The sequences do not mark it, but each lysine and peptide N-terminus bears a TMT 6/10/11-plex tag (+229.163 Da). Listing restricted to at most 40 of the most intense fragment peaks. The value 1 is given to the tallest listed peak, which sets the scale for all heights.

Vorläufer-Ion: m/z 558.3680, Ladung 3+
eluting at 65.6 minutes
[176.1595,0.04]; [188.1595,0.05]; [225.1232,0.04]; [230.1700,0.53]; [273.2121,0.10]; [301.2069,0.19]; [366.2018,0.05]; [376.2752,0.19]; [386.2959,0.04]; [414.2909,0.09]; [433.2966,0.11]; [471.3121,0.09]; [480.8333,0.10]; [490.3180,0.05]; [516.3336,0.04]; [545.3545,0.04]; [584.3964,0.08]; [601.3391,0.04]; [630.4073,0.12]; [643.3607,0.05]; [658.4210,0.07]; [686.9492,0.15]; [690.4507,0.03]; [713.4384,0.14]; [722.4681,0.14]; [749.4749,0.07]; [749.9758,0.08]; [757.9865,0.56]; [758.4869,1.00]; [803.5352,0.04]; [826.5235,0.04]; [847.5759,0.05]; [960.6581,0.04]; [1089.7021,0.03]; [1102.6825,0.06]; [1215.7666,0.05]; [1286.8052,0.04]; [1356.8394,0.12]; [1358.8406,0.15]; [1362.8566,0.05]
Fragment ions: tag ion (230.1700) | a1 (273.2121) | b1 (301.2069) | y1 (376.2752) | a2 (386.2959) | b2 (414.2909) | b3 (471.3121) | y4++ (480.8333) | y5++ (545.3545) | b4 (584.3964) | y7++ (630.4073) | y8++ (686.9492) | b5 (713.4384) | b6 (826.5235) | y3 (847.5759) | y4 (960.6581) | y5 (1089.7021)
Call: ALGLELNKK [very strong, 98%]
Formula: C68[13C]12H140N15[15N]3O19
Monoisotopic mass: 1672.0856 Da
Matched intensity: 41%
Bond coverage: 7 of 8
Order not fixed by the main ion series: N7-K8

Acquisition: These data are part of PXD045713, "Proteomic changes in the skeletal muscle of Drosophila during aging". In terms of species, the sample is from Drosophila melanogaster. Conditions of this sample: run type: fraction series; strain: w1118; material: thorax (skeletal muscle), male; mixed conditions: age 1 week and 8 weeks; fraction: 10. The protease used was trypsin. For these measurements the instrument was Orbitrap Fusion and fragmentation was done by HCD.